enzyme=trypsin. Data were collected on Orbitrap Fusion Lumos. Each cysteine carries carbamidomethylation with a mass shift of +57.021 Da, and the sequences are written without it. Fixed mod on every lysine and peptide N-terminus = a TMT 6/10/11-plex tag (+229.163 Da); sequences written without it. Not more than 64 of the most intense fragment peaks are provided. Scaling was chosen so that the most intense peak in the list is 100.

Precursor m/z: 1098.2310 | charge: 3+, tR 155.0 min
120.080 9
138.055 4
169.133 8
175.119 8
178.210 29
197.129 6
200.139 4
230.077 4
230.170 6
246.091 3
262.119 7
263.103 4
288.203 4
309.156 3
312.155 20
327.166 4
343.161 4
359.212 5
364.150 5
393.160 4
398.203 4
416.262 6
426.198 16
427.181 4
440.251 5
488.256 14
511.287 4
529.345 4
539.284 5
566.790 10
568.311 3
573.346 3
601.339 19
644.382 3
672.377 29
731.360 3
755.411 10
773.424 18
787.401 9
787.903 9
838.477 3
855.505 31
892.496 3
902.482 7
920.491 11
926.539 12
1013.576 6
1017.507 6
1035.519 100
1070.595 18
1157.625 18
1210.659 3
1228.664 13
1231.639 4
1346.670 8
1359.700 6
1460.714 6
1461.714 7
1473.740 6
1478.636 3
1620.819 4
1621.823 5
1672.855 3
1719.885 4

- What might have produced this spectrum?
  EELATFDPVDNIVFNMASGSAPTQLQLR - high, 99%

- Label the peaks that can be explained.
  120.080,Imm-F
169.133,PV-CO internal
175.119,y1
197.129,PV internal
230.077,DN internal
230.170,intact tag
246.091,NM internal
262.119,FN internal
263.103,FD internal
288.203,y2
309.156,PTQ-H2O internal
312.155,DPV internal
327.166,PTQ internal
343.161,DNI internal
359.212,b1
364.150,TFD internal
393.160,FNM internal
398.203,APTQ internal
416.262,y3
426.198,PVDN internal
427.181,DPVD internal
440.251,PTQL internal
488.256,b2
529.345,y4
539.284,PVDNI internal
568.311,PTQLQ internal
573.346,a3
601.339,b3
644.382,a4
672.377,b4
755.411,b5-H2O
773.424,b5
838.477,y7-NH3
855.505,y7
892.496,a6
902.482,b6-H2O
920.491,b6
926.539,y8
1013.576,y9
1017.507,b7-H2O
1035.519,b7
1070.595,y10
1157.625,y11
1210.659,y12-H2O
1228.664,y12
1231.639,b9
1346.670,b10
1359.700,y13
1460.714,b11
1461.714,b11 iso1
1473.740,y14
1620.819,y15
1621.823,y15 iso1
1672.855,b13
1719.885,y16

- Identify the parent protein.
  Apolipoprotein M (APOM, A0ABI7ZGX9), residues 55 to 82.

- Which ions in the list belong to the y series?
  y1, y2, y3, y4, y7, y8, y9, y10, y11, y12, y13, y14, y15 and y16.

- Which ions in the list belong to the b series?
  b1, b2, b3, b4, b5, b6, b7, b9, b10, b11 and b13.